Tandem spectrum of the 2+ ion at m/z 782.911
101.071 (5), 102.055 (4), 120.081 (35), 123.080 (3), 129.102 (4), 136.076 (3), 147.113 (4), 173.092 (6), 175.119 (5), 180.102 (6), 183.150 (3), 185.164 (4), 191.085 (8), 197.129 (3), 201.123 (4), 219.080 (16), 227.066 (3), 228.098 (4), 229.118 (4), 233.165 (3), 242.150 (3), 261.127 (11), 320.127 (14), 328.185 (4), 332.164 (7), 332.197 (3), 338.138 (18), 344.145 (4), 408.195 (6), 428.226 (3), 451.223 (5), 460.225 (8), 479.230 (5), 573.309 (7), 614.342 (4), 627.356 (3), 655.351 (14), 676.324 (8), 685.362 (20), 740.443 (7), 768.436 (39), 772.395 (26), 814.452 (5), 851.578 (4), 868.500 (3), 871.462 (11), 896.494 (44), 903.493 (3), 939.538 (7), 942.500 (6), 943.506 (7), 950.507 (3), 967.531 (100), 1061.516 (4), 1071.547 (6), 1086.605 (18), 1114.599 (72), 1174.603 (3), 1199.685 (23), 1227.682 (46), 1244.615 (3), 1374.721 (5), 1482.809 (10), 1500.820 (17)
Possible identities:
  RAAENLIQAFIM(+15.99)AT, probability 99%
Elemental formula: C68H113N19O21S
Calculated mass: 1563.8079 Da
Intensity explained: 72%
Backbone bonds with an ion: 8 of 13
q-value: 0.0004
Observed mass: 1563.807 Da
Order taken from the database: R1-E4, N5-L6, A13-T14
Labelled peaks: 101.071 = imm. Q, 102.055 = y1-H2O+, 120.081 = imm. F, 173.092 = y2-H2O+, 191.085 = internal M(+15.99)A-CO, 219.080 = internal M(+15.99)A, 242.150 = internal IQ, 261.127 = internal IM(+15.99), 320.127 = y3-H2O+, 332.164 = internal IM(+15.99)A, 332.197 = internal AFI, 338.138 = y3+, 408.195 = internal FIM(+15.99), 428.226 = b4+, 451.223 = y4+, 479.230 = internal AFIM(+15.99), 614.342 = b11++, 627.356 = a6+, 655.351 = b6+, 740.443 = a7+, 768.436 = b7+, 868.500 = a8+, 896.494 = b8+, 939.538 = a9+, 950.507 = b9-NH3+, 967.531 = b9+, 1086.605 = a10+, 1114.599 = b10+, 1199.685 = a11+, 1227.682 = b11+, 1374.721 = b12+

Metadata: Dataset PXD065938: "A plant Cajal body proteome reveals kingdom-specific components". The sample was obtained from Nicotiana benthamiana. Conditions of this sample: material: leaf nuclear fractions and isolated Cajal bodies; extract: fluorescence-activated sorted nuclei and particles, crosslink reversed; method: label-free, Orbitrap Exploris 480, top20 HCD; pooled peak list. The protease here was trypsin. Processing: isotope clusters collapsed and converted to charge 1; other peaks left as measured.